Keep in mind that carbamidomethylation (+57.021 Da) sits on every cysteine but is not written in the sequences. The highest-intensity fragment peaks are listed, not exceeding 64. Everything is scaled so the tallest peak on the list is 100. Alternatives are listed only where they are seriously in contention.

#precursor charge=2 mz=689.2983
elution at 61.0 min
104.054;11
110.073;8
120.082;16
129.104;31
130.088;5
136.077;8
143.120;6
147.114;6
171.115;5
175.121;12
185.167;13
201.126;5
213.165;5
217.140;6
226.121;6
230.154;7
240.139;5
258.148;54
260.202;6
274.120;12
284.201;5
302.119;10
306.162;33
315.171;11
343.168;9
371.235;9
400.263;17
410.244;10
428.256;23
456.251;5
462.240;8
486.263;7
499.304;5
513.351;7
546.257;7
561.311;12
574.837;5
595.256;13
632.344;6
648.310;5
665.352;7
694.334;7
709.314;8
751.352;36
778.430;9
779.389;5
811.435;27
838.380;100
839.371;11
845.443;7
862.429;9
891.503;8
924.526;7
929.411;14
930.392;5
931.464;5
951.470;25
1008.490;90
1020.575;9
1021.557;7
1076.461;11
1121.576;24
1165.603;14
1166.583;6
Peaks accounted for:
120.082 → F immonium
136.077 → Y immonium
175.121 → y1
274.120 → a2
302.119 → b2
546.257 → y5
709.314 → y6
929.411 → y8
1076.461 → y9
Putative peptide: DWFGYYGGPCR
Certainty: 0.70
Other contenders: another sequence or form, probability 0.30

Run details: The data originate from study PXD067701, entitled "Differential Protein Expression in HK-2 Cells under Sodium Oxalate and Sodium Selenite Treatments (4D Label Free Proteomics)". organism=Homo sapiens. Sample conditions: strain: HK-2; material: cells. The protease used was trypsin. Measured on Q Exactive (HCD).